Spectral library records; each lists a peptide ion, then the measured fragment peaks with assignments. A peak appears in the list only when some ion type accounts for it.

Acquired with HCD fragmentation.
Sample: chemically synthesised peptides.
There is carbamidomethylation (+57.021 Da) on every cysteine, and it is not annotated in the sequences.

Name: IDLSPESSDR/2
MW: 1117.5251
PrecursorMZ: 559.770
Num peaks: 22
175.119 2 y1
201.123 13 a2
229.118 28 b2
298.140 2 int DLS-H2O
314.207 2 a3
316.150 6 int DLS
342.202 17 b3
345.656 27 y6++
377.178 1 y3
389.172 5 y7++
401.239 4 a4
411.224 11 b4-H2O
429.234 21 b4
436.709 2 y8-H2O++
445.714 4 y8++
464.210 4 y4
550.765 10 precursor-H2O++
593.253 2 y5
690.305 100 y6
777.337 39 y7
890.422 28 y8
1005.449 15 y9
Reliability: secure, 99%

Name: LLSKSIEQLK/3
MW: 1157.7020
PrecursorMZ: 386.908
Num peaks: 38
129.102 50 y1-H2O
130.086 3 y1-NH3
147.113 9 y1
173.129 5 int LS-CO
198.124 5 int SK-H2O
199.181 51 a2
201.123 5 int LS
216.134 23 int SK
227.175 11 b2
258.109 2 int EQ
260.197 5 y2
285.156 2 int SKS-H2O
303.166 3 int SKS
329.218 2 int LSK
370.245 3 y3-H2O
371.193 1 int IEQ
371.229 3 y3-NH3
380.905 2 precursor-H2O+++
414.254 1 y7-H2O++
414.746 4 y7-NH3++
416.250 3 int LSKS
423.258 22 y7++
457.769 13 y8-H2O++
458.225 2 int SIEQ
466.774 100 y8++
499.288 3 y4-H2O
501.341 1 a5
511.324 1 b5-H2O
514.311 14 y9-H2O++
517.298 14 y4
523.316 94 y9++
529.337 1 b5
630.382 11 y5
699.404 5 y6-H2O
717.414 69 y6
845.509 6 y7
899.520 2 b8
932.541 4 y8
Reliability: secure, 99%

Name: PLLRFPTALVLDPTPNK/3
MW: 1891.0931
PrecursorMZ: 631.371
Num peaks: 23
120.081 27 imm(F)
129.102 20 y1-H2O
183.148 14 a2
211.144 9 b2
278.657 14 y5++
358.208 19 y3
442.251 11 y8++
448.770 41 b8++
505.314 100 b9++
538.299 11 y5-H2O
554.846 84 b10++
556.308 89 y5
611.390 25 b11++
625.375 50 precursor-H2O+++
668.901 63 b12++
671.334 59 y6
784.421 93 y7
841.487 30 y15++
883.490 32 y8
896.529 24 b8
898.028 11 y16++
1009.616 42 b9
1108.680 15 b10
Reliability: secure, 99%